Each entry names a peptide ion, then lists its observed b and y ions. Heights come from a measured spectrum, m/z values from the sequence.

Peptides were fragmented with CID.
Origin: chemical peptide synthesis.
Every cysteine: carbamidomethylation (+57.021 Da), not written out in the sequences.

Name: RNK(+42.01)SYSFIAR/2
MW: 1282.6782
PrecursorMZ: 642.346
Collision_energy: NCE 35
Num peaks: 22
246.156 5 y2
271.151 3 b2
359.240 4 y3
389.696 2 b6^2
441.257 9 b3
463.230 4 b7^2
506.309 8 y4
507.274 3 y8^2
519.772 2 b8^2
528.289 11 b4
555.291 5 b9^2
564.296 2 y9^2
593.341 12 y5
691.352 20 b5
756.404 15 y6
778.384 26 b6
843.436 29 y7
925.453 83 b7
1013.541 26 y8
1038.537 69 b8
1109.574 100 b9
1127.584 69 y9

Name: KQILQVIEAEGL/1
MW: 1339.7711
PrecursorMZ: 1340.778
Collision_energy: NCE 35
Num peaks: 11
483.329 2 b4
611.388 4 b5
710.456 15 b6
823.540 22 b7
858.457 2 y8
952.583 30 b8
971.541 1 y9
1023.620 42 b9
1152.662 100 b10
1209.684 27 b11
1212.683 1 y11

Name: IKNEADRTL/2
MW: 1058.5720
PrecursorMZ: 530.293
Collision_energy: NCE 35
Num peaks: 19
233.150 1 y2
242.186 11 b2
243.140 2 b4^2
336.172 6 b6^2
352.682 1 y6^2
356.229 5 b3
389.251 15 y3
414.222 4 b7^2
464.746 13 b8^2
473.751 56 y8^2
485.272 8 b4
504.278 8 y4
556.309 2 b5
575.315 16 y5
671.336 25 b6
704.357 15 y6
818.400 100 y7
827.437 4 b7
946.495 1 y8

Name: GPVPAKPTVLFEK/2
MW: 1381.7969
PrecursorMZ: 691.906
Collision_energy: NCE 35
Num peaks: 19
254.150 2 b3
276.155 2 y2
422.240 1 b5
423.224 4 y3
481.289 6 y8^2
536.308 3 y4
565.334 100 y10^2
614.869 5 y11^2
635.376 1 y5
663.395 2 y12^2
833.477 31 y7
847.504 3 b9
960.588 6 b10
961.572 6 y8
1032.609 4 y9
1107.656 6 b11
1129.662 36 y10
1228.730 2 y11
1236.699 6 b12

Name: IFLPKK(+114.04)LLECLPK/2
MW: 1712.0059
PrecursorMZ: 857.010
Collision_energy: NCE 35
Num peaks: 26
244.166 4 y2
261.160 5 b2
357.250 4 y3
374.244 3 b3
517.280 14 y4
557.818 2 y8^2
599.392 1 b5
621.866 7 y9^2
646.323 8 y5
670.392 100 y10^2
726.934 34 y11^2
735.431 3 b11^2
759.407 10 y6
783.957 3 b12^2
800.468 19 y12^2
841.529 6 b6
872.491 9 y7
954.614 5 b7
1067.698 5 b8
1114.629 11 y8
1196.740 9 b9
1242.724 3 y9
1339.777 21 y10
1356.771 2 b10
1452.861 3 y11
1469.855 19 b11

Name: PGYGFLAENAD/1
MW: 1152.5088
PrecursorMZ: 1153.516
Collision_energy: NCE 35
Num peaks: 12
375.166 2 b4
522.235 12 b5
632.289 7 y6
635.319 33 b6
706.356 29 b7
779.357 2 y7
835.398 100 b8
836.378 9 y8
949.441 36 b9
999.442 12 y9
1020.479 71 b10
1056.463 5 y10

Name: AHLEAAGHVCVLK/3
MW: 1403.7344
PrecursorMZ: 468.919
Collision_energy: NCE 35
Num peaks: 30
147.113 4 y1
209.103 33 b2
226.119 5 b4^2
260.197 3 y2
261.637 1 b5^2
322.187 12 b3
359.265 2 y3
378.215 10 y6^2
394.196 16 b8^2
406.726 11 y7^2
442.245 9 y8^2
443.730 7 b9^2
451.230 18 b4
477.763 18 y9^2
519.296 13 y4
522.267 3 b5
523.745 15 b10^2
542.284 24 y10^2
573.280 34 b11^2
593.304 5 b6
598.826 100 y11^2
618.364 19 y5
629.822 11 b12^2
650.326 7 b7
667.356 4 y12^2
755.423 4 y6
787.385 2 b8
812.445 5 y7
883.482 3 y8
954.519 3 y9

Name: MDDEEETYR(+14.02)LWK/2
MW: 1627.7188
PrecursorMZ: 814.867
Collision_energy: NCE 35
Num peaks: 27
247.075 2 b2
333.192 12 y2
362.102 8 b3
440.756 3 y6^2
446.276 7 y3
491.144 3 b4
505.277 5 y7^2
569.798 11 y8^2
592.232 5 b9^2
616.393 22 y4
620.187 4 b5
634.320 49 y9^2
648.774 12 b10^2
691.833 100 y10^2
741.814 10 b11^2
749.229 23 b6
779.456 35 y5
850.277 3 b7
880.504 39 y6
1009.547 25 y7
1013.340 2 b8
1138.589 29 y8
1183.457 30 b9
1267.632 1 y9
1296.541 42 b10
1382.659 2 y10
1482.621 25 b11

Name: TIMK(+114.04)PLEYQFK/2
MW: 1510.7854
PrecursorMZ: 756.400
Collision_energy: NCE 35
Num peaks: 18
294.181 1 y2
346.180 2 b3
422.240 1 y3
583.814 24 y8^2
585.303 11 y4
588.317 27 b4
649.334 79 y9^2
705.876 2 y10^2
714.346 8 y5
798.454 2 b6
827.430 2 y6
924.483 100 y7
927.497 6 b7
1090.560 2 b8
1166.620 8 y8
1218.619 2 b9
1297.661 7 y9
1365.687 1 b10

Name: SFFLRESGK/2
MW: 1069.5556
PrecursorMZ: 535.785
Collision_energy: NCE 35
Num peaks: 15
204.134 8 y2
235.108 22 b2
291.166 32 y3
382.176 15 b3
418.735 98 y7^2
420.209 8 y4
492.269 20 y8^2
495.260 2 b4
576.310 27 y5
651.361 15 b5
689.394 50 y6
780.404 52 b6
836.462 100 y7
867.436 22 b7
924.457 32 b8

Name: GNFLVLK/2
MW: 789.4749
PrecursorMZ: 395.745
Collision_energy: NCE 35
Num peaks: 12
147.113 34 y1
172.072 33 b2
260.197 44 y2
310.213 6 y5^2
319.140 22 b3
359.265 48 y3
367.234 25 y6^2
432.224 11 b4
472.349 42 y4
531.293 23 b5
619.418 100 y5
644.377 28 b6